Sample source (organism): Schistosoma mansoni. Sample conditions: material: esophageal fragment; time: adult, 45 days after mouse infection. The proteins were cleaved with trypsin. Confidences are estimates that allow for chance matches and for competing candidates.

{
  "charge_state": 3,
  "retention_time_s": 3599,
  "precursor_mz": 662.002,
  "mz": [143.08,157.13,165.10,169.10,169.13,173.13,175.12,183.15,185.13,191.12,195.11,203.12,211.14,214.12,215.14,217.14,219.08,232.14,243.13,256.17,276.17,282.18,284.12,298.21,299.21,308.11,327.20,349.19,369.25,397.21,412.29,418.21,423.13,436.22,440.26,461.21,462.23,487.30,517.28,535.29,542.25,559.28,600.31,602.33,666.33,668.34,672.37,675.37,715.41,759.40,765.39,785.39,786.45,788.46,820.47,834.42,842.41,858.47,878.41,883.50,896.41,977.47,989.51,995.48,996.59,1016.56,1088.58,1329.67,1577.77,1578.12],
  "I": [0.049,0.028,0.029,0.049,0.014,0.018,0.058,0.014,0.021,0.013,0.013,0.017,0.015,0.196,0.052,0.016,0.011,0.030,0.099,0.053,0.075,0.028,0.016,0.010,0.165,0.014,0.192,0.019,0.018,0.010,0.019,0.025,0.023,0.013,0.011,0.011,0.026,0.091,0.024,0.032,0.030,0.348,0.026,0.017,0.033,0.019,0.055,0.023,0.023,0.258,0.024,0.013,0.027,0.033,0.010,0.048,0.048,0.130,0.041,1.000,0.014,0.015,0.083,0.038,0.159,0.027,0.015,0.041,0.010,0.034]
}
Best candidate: IEMSPPPGSVMVSLPGETR
Probability: 99%
Runners-up: none in contention
Mods: none
Theoretical neutral mass: 1982.9805 Da
Intensity explained: 35%
Backbone bonds with an ion: 12 of 18
Observed mass: 1982.984 Da
Assigned peaks: y1 (175.12); a2 (215.14); b2 (243.13); y2 (276.17); internal PGE (284.12); internal PPPG (349.19); internal LPGE (397.21); internal PPPGS (436.22); b4 (461.21); y4 (462.23); internal PPPGSV (535.29); y5-NH3 (542.25); y5 (559.28); y6 (672.37); y7 (759.40); y8 (858.47); b9-H2O (878.41); b9 (896.41); b10-H2O (977.47); y9 (989.51); b10 (995.48); y10 (1088.58); y13 (1329.67)
Apparently also in the isolation window: AAAIIPALDLAQR, charge 2, m/z 661.89; its peaks: b2 (143.08); b3 (214.12); b4 (327.20); y4 (487.30); y5 (602.33); y6 (715.41); y7 (786.45); y8 (883.50); y9 (996.59)